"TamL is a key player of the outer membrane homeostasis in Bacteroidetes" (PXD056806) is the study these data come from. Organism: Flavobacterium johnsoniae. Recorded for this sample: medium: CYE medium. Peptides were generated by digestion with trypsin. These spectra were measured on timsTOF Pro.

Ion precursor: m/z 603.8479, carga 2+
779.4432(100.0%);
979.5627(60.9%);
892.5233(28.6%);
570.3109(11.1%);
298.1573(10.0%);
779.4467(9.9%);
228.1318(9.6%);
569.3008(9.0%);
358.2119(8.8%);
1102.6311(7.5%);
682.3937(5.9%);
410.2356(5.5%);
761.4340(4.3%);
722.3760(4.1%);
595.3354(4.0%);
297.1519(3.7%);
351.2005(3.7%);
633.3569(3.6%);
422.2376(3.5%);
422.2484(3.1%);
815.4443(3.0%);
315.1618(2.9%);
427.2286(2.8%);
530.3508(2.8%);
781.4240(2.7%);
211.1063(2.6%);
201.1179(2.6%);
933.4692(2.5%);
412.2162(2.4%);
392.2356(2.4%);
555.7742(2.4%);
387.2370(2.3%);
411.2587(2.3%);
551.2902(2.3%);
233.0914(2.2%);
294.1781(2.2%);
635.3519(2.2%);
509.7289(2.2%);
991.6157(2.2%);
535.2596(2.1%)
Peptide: NLSLPIFAGFK - toss-up, 50% / NLSLPLFAGFK - toss-up, 50%
Leucine and isoleucine cannot be told apart here.
Precursor neutral mass: 1205.681 Da
Marked peaks, taking the likeliest candidate: {"y2": 294.1781, "y3": 351.2005, "y4": 422.2376, "y5": 569.3008, "y6": 682.3937, "y7": 779.4467, "y8": 892.5233, "y9": 979.5627, "b2": 228.1318, "b3": 315.1618, "b2-NH3": 211.1063, "b3-H2O": 297.1519, "b4-H2O": 410.2356, "p-NH3 2+": 595.3354, "internal PIF": 358.2119, "internal LSLP": 411.2587}